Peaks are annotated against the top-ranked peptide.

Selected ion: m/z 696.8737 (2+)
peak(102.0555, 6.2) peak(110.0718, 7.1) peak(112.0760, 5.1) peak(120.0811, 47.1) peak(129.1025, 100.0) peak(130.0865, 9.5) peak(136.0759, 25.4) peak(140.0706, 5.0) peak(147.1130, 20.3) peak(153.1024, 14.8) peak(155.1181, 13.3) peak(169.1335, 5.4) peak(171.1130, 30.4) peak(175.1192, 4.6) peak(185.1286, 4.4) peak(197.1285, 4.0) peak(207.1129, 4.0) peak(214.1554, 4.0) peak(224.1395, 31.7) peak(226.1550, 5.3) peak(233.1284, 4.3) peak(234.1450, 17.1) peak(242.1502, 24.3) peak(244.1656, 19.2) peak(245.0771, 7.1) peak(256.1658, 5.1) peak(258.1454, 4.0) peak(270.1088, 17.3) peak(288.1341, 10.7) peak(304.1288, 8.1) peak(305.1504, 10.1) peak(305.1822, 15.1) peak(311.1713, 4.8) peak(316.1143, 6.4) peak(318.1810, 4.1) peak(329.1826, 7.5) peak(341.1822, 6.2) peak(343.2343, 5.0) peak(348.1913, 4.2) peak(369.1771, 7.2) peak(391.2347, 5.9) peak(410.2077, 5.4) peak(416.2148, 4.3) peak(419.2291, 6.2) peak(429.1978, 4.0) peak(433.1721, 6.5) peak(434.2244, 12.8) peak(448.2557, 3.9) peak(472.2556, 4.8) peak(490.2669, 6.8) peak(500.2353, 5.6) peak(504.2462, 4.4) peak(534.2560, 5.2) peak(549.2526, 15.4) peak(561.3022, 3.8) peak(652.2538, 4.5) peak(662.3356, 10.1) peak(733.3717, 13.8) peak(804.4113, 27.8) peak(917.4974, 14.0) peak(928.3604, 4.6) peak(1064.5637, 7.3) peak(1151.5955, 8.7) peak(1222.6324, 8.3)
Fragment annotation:
129.1025 y1-H2O
120.0811 imm F
224.1395 b2-H2O
242.1502 b2
147.1130 y1
917.4974 y8
130.0865 y1-NH3
1151.5955 y10
329.1826 b3
1064.5637 y9
311.1713 b3-H2O
348.1913 internal LSF
214.1554 a2
Leading candidate: QLSFSLSSE[Carbamidomethyl]PIK
Chance of being right: 0.35

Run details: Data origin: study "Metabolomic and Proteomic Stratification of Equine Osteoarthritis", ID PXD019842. The specimen is from Equus caballus. Experimental condition: material: synovial fluid; extract: ProteoMiner depleted. Proteolysis was carried out with trypsin. Note that the instrument was Q Exactive.